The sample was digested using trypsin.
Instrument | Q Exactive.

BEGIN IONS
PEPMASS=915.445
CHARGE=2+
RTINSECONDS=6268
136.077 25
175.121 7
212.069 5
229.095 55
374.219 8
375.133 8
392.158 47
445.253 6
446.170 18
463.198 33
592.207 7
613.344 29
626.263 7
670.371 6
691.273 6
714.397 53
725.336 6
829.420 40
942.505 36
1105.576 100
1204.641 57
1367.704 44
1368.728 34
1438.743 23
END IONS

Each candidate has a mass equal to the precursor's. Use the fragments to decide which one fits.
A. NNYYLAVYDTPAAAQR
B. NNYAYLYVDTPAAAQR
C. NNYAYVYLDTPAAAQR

Answer: C, NNYAYVYLDTPAAAQR. How many b and y ions does each candidate match? 9 for A, 13 for B and 16 for C.

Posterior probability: 99%
Peak assignments: 136.077 = immonium Y, 175.121 = y1+, 212.069 = b2-NH3+, 229.095 = b2+, 374.219 = y3+, 375.133 = b3-NH3+, 392.158 = b3+, 445.253 = y4+, 446.170 = b4-NH3+, 463.198 = b4+, 613.344 = y6+, 626.263 = b5+, 714.397 = y7+, 725.336 = b6+, 829.420 = y8+, 942.505 = y9+, 1105.576 = y10+, 1204.641 = y11+, 1367.704 = y12+, 1438.743 = y13+